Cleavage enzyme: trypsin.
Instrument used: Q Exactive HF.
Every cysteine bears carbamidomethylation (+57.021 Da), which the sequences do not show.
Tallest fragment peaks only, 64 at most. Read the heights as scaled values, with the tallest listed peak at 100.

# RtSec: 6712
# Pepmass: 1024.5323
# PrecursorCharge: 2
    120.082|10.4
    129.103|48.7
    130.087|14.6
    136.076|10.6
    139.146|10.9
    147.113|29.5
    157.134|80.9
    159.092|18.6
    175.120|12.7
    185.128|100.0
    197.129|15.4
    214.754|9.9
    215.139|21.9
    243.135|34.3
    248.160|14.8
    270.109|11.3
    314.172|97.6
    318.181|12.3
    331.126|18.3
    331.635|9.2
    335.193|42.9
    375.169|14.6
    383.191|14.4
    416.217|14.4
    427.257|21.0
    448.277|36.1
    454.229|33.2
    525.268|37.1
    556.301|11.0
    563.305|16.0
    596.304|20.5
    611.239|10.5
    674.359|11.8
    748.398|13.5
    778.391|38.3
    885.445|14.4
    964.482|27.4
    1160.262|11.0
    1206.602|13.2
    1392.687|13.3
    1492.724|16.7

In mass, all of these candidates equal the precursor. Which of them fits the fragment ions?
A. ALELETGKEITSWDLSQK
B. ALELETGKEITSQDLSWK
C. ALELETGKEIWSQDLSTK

Answer: C
Number of matched b and y ions: 7 for A, 7 for B and 12 for C.

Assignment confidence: 0.99
Peak annotations: 185.128 b2+, 314.172 b3+, 157.134 a2+, 129.103 y1-H2O+, 335.193 y3+, 778.391 y7+, 448.277 y4+, 243.135 internal LE, 147.113 y1+, 964.482 y8+, 215.139 internal LE-CO, 427.257 b4+, 159.092 W immonium, 331.126 internal SQD, 563.305 y5+, 248.160 y2+, 130.087 y1-NH3+, 416.217 internal ETGK, 1206.602 y10+, 556.301 b5+